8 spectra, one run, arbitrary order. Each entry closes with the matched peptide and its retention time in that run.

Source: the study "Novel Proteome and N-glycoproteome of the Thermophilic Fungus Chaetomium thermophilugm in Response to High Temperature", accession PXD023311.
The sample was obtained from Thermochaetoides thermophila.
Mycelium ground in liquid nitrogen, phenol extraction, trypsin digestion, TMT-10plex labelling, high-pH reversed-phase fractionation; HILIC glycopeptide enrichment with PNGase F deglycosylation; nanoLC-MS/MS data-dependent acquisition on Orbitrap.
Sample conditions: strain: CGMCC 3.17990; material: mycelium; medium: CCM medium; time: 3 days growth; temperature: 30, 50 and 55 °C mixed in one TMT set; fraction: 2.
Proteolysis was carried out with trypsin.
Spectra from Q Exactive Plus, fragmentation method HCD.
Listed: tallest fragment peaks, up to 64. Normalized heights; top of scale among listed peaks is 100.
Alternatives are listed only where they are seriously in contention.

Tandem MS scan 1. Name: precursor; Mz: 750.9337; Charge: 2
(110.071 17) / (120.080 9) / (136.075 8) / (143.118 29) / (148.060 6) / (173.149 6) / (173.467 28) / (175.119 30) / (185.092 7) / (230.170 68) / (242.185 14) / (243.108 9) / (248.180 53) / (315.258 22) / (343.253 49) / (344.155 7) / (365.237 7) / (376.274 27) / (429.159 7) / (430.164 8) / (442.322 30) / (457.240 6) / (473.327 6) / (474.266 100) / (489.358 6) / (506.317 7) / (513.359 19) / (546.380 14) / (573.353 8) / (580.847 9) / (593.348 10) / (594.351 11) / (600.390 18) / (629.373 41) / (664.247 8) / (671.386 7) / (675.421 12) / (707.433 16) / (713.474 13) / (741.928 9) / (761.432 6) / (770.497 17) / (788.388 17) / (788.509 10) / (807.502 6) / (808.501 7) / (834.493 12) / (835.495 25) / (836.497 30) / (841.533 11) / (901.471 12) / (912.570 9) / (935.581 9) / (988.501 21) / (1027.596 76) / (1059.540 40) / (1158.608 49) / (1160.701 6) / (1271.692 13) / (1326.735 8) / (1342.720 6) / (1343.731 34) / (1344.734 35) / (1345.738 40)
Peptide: (tmt)-LVASLGAADIGER (confidence 99%)
Explained peaks: 175.12 -> y1 +R, 474.27 -> y4 +IGE, 788.39 -> y8, 901.47 -> y9 +L, 988.50 -> y10 +S, 1059.54 -> y11 +A, 1158.61 -> y12 +V, 343.25 -> b1 +(tmt)-L, 442.32 -> b2 +V, 513.36 -> b3 +A, 600.39 -> b4 +S, 713.47 -> b5 +L, 770.50 -> b6 +G, 841.53 -> b7 +A, 912.57 -> b8 +A, 1027.60 -> b9 +D, 1326.74 -> b12 +IGE, 344.16 -> y3-NH3, 457.24 -> y4-NH3, 315.26 -> a1, 741.93 -> p-H2O²⁺, 230.17 -> cleaved tag
Recorded at 24.8 min

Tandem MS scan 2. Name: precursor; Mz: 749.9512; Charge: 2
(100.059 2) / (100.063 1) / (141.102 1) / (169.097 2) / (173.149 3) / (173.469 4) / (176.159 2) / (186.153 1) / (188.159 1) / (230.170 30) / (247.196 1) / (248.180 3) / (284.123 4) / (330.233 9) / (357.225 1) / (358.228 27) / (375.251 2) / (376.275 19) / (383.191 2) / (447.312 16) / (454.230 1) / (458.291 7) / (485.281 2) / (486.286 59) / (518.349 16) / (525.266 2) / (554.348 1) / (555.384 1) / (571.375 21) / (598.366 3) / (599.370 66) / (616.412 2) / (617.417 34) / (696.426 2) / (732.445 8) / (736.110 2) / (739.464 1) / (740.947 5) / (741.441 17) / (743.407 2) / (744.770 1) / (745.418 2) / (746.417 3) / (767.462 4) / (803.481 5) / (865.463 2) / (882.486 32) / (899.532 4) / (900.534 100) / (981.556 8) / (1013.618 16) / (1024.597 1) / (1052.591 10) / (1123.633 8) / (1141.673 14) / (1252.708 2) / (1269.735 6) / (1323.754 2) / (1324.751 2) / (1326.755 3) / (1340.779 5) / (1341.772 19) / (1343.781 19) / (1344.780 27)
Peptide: (tmt)-QQLPADVAAK(tmt) (confidence 99%)
Explained peaks: 376.28 -> y1 +K(tmt), 447.31 -> y2 +A, 518.35 -> y3 +A, 617.42 -> y4 +V, 732.45 -> y5 +D, 803.48 -> y6 +A, 900.53 -> y7 +P, 1013.62 -> y8 +L, 1141.67 -> y9 +Q, 358.23 -> b1 +(tmt)-Q, 486.29 -> b2 +Q, 599.37 -> b3 +L, 696.43 -> b4 +P, 767.46 -> b5 +A, 882.49 -> b6 +D, 981.56 -> b7 +V, 1052.59 -> b8 +A, 1123.63 -> b9 +A, 865.46 -> b6-NH3, 330.23 -> a1, 458.29 -> a2, 571.38 -> a3, 739.46 -> a5, 1024.60 -> a8, 740.95 -> p-H2O²⁺, 741.44 -> p-NH3²⁺, 141.10 -> internal-PA-CO, 169.10 -> internal-PA, 284.12 -> internal-PAD, 383.19 -> internal-PADV, 454.23 -> internal-PADVA, 525.27 -> internal-PADVAA, 230.17 -> cleaved tag
Recorded at 16.3 min

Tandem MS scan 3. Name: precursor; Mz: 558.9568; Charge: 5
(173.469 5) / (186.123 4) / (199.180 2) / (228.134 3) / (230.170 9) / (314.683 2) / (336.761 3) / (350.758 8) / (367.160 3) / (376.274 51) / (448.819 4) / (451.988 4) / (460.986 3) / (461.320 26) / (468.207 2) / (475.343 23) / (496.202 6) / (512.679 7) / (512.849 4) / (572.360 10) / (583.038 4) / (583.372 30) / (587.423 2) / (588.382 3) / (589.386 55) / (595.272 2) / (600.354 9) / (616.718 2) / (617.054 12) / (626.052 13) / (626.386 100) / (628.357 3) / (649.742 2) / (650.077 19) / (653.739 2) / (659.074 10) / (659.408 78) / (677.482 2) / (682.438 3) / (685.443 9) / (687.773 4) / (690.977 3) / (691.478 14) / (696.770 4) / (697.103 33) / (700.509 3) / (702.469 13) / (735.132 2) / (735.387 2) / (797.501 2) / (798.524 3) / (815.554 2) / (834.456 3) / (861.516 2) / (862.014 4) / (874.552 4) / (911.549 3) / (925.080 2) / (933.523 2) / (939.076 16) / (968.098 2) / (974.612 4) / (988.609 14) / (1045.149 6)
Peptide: (tmt)-K(tmt)IPVQK(tmt)PGPDEVLINVK(tmt) (confidence 99%)
Explained peaks: 376.27 -> y1 +K(tmt), 475.34 -> y2 +V, 589.39 -> y3 +N, 702.47 -> y4 +I, 815.55 -> y5 +L, 587.42 -> b1 +(tmt)-K(tmt), 700.51 -> b2 +I, 350.76 -> b2²⁺, 448.82 -> b4²⁺ +PV, 512.85 -> b5²⁺ +Q, 691.48 -> b6²⁺ +K(tmt), 461.32 -> b6³⁺, 512.68 -> b8³⁺ +PG, 874.55 -> b10²⁺ +PD, 583.37 -> b10³⁺, 939.08 -> b11²⁺ +E, 626.39 -> b11³⁺, 988.61 -> b12²⁺ +V, 659.41 -> b12³⁺, 1045.15 -> b13²⁺ +L, 697.10 -> b13³⁺, 572.36 -> y3-NH3, 685.44 -> y4-NH3, 798.52 -> y5-NH3, 228.13 -> internal-VQ, 367.16 -> internal-PGPD, 496.20 -> internal-PGPDE, 595.27 -> internal-PGPDEV, 230.17 -> cleaved tag
Recorded at 22.5 min

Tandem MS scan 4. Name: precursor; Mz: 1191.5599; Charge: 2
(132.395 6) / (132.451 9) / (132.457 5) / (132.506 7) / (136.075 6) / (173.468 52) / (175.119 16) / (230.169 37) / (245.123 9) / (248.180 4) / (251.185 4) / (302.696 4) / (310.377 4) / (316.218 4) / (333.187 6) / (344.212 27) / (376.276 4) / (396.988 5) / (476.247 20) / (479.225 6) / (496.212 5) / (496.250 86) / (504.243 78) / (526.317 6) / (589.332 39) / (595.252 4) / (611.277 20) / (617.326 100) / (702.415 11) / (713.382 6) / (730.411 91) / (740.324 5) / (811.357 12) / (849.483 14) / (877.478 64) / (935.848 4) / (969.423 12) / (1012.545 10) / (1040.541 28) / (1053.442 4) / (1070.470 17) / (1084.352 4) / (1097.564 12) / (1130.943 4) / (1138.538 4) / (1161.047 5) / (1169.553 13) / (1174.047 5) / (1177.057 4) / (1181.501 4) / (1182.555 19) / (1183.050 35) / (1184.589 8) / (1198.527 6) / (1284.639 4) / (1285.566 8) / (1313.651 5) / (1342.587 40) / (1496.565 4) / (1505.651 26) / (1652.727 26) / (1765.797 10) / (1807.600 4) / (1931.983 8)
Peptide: (tmt)-NC(cam)IIFYGSQTGTAEDYASR (confidence 99%)
Explained peaks: 175.12 -> y1 +R, 333.19 -> y3 +AS, 496.25 -> y4 +Y, 611.28 -> y5 +D, 740.32 -> y6 +E, 811.36 -> y7 +A, 969.42 -> y9 +GT, 1070.47 -> y10 +T, 1198.53 -> y11 +Q, 1285.57 -> y12 +S, 1342.59 -> y13 +G, 1505.65 -> y14 +Y, 1652.73 -> y15 +F, 1765.80 -> y16 +I, 344.21 -> b1 +(tmt)-N, 504.24 -> b2 +C(cam), 617.33 -> b3 +I, 730.41 -> b4 +I, 877.48 -> b5 +F, 1040.54 -> b6 +Y, 1097.56 -> b7 +G, 1184.59 -> b8 +S, 245.12 -> y2-NH3, 479.23 -> y4-NH3, 1053.44 -> y10-NH3, 1181.50 -> y11-NH3, 713.38 -> b4-NH3, 316.22 -> a1, 476.25 -> a2, 589.33 -> a3, 702.42 -> a4, 849.48 -> a5, 1012.55 -> a6, 1182.56 -> p-H2O²⁺, 1183.05 -> p-NH3²⁺, 136.08 -> imm(Y), 230.17 -> cleaved tag
Recorded at 24.0 min

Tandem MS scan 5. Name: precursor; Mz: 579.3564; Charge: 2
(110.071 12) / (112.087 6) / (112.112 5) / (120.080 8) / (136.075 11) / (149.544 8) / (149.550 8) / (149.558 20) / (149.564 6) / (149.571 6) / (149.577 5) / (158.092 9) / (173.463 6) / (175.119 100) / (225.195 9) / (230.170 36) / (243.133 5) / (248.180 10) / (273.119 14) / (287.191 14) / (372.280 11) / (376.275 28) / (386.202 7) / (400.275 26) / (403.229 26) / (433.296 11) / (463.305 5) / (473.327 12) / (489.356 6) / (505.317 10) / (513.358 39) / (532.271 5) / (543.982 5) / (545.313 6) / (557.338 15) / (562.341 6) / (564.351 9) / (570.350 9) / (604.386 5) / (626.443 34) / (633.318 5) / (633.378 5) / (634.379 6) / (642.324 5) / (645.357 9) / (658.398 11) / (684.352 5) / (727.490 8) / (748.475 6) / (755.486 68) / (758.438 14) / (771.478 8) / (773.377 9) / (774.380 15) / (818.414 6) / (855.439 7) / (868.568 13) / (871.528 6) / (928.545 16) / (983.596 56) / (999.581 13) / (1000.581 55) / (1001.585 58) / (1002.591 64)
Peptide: (tmt)-GIILELDR (confidence 99%)
Explained peaks: 175.12 -> y1 +R, 403.23 -> y3 +LD, 532.27 -> y4 +E, 645.36 -> y5 +L, 758.44 -> y6 +I, 871.53 -> y7 +I, 287.19 -> b1 +(tmt)-G, 400.28 -> b2 +I, 513.36 -> b3 +I, 626.44 -> b4 +L, 755.49 -> b5 +E, 868.57 -> b6 +L, 983.60 -> b7 +D, 158.09 -> y1-NH3, 273.12 -> y2-NH3, 386.20 -> y3-NH3, 372.28 -> a2, 727.49 -> a5, 570.35 -> p-H2O²⁺, 243.13 -> internal-LE, 112.09 -> imm(R-NH3), 230.17 -> cleaved tag
Recorded at 26.5 min

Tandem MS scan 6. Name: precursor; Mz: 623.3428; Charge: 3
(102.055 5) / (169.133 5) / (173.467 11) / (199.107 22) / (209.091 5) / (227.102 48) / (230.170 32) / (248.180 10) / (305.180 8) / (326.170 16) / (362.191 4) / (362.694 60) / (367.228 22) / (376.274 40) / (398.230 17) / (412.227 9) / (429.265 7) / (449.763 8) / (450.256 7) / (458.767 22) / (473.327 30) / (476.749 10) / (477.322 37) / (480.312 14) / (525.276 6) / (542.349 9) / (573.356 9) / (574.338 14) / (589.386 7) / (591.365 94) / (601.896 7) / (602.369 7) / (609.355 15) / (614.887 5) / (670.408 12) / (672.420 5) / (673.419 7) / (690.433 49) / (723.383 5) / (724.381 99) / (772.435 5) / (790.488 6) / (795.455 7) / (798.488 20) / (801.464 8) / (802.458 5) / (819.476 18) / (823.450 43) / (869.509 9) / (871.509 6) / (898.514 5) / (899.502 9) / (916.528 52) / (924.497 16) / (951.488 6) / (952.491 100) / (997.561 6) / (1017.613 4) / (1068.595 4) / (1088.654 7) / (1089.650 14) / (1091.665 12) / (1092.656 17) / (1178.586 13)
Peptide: (tmt)-HLEDVEPEVNTK(tmt) (confidence 99%)
Explained peaks: 376.27 -> y1 +K(tmt), 477.32 -> y2 +T, 591.37 -> y3 +N, 690.43 -> y4 +V, 819.48 -> y5 +E, 916.53 -> y6 +P, 458.77 -> y6²⁺, 367.23 -> b1 +(tmt)-H, 480.31 -> b2 +L, 609.36 -> b3 +E, 305.18 -> b3²⁺, 724.38 -> b4 +D, 362.69 -> b4²⁺, 823.45 -> b5 +V, 412.23 -> b5²⁺, 952.49 -> b6 +E, 476.75 -> b6²⁺, 525.28 -> b7²⁺ +P, 1178.59 -> b8 +E, 573.36 -> y3-H2O, 574.34 -> y3-NH3, 672.42 -> y4-H2O, 801.46 -> y5-H2O, 898.51 -> y6-H2O, 899.50 -> y6-NH3, 449.76 -> y6-H2O²⁺, 450.26 -> y6-NH3²⁺, 795.46 -> a5, 924.50 -> a6, 199.11 -> internal-EP-CO, 209.09 -> internal-EP-H2O, 227.10 -> internal-EP, 326.17 -> internal-VEP, 102.06 -> imm(E), 230.17 -> cleaved tag
Likely interfering peptide: (tmt)-AQLQQAQAPVEPK(tmt) [z=3] - 429.27 -> b2, 473.33 -> y2, 542.35 -> b3, 602.37 -> y3, 670.41 -> b4, 798.49 -> y5, 997.56 -> b7, 1068.60 -> b8
Recorded at 15.2 min

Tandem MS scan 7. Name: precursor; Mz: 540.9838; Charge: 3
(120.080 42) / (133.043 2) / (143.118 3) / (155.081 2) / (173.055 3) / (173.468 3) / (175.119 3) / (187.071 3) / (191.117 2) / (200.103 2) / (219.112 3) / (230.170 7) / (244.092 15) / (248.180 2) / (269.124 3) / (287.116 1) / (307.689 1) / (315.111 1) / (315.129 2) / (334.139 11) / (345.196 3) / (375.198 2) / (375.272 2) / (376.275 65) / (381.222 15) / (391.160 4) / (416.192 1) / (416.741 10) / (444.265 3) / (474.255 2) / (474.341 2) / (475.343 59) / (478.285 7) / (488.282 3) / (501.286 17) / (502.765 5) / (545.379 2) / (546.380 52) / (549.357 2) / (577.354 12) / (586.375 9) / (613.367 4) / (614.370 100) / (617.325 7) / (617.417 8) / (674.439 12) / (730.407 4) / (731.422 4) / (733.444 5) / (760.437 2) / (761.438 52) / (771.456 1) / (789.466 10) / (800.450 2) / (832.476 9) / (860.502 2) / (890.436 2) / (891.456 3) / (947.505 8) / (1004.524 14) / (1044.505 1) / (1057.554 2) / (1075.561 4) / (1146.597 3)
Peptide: (tmt)-DVGLFADGAAVK(tmt) (confidence 99%)
Explained peaks: 376.28 -> y1 +K(tmt), 475.34 -> y2 +V, 546.38 -> y3 +A, 617.42 -> y4 +A, 674.44 -> y5 +G, 789.47 -> y6 +D, 860.50 -> y7 +A, 345.20 -> b1 +(tmt)-D, 444.27 -> b2 +V, 501.29 -> b3 +G, 614.37 -> b4 +L, 761.44 -> b5 +F, 832.48 -> b6 +A, 947.51 -> b7 +D, 1004.52 -> b8 +G, 1075.56 -> b9 +A, 1146.60 -> b10 +A, 771.46 -> y6-H2O, 1057.55 -> b9-H2O, 586.38 -> a4, 733.44 -> a5, 173.06 -> internal-DG, 187.07 -> internal-AD, 191.12 -> internal-FA-CO, 200.10 -> internal-GAA, 219.11 -> internal-FA, 244.09 -> internal-ADG, 315.13 -> internal-ADGA, 334.14 -> internal-FAD, 391.16 -> internal-FADG, 120.08 -> imm(F), 230.17 -> cleaved tag
Recorded at 25.7 min

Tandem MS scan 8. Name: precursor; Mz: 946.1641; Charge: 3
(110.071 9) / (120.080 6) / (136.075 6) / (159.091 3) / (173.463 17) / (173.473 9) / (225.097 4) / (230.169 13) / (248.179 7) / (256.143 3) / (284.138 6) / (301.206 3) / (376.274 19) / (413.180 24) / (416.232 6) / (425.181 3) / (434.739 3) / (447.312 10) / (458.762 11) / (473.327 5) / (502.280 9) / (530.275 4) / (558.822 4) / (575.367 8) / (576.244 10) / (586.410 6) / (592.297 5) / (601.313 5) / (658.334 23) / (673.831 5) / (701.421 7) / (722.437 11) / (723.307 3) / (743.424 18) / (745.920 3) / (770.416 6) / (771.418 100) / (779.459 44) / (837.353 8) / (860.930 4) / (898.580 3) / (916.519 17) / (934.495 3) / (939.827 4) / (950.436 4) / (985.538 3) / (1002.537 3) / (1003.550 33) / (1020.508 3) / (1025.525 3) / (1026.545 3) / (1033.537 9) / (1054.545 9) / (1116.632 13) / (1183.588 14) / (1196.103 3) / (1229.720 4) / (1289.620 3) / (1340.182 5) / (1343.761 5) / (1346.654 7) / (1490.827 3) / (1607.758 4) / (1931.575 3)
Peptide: (tmt)-ADNAGIPWEYFNLISHGFQAK(tmt) (confidence 99%)
Explained peaks: 376.27 -> y1 +K(tmt), 447.31 -> y2 +A, 575.37 -> y3 +Q, 722.44 -> y4 +F, 779.46 -> y5 +G, 916.52 -> y6 +H, 458.76 -> y6²⁺, 1003.55 -> y7 +S, 502.28 -> y7²⁺, 1116.63 -> y8 +I, 558.82 -> y8²⁺, 1229.72 -> y9 +L, 1343.76 -> y10 +N, 1490.83 -> y11 +F, 745.92 -> y11²⁺, 1033.54 -> y15²⁺, 301.21 -> b1 +(tmt)-A, 416.23 -> b2 +D, 530.28 -> b3 +N, 601.31 -> b4 +A, 658.33 -> b5 +G, 771.42 -> b6 +I, 1054.55 -> b8 +PW, 1183.59 -> b9 +E, 1346.65 -> b10 +Y, 1607.76 -> b12 +FN, 985.54 -> y7-H2O, 1020.51 -> b16-H2O²⁺, 743.42 -> a6, 225.10 -> internal-SH, 256.14 -> internal-PW-CO, 284.14 -> internal-PW, 413.18 -> internal-PWE, 425.18 -> internal-YFN, 576.24 -> internal-PWEY, 723.31 -> internal-PWEYF, 837.35 -> internal-PWEYFN, 110.07 -> imm(H), 120.08 -> imm(F), 136.08 -> imm(Y), 159.09 -> imm(W), 230.17 -> cleaved tag
Recorded at 34.5 min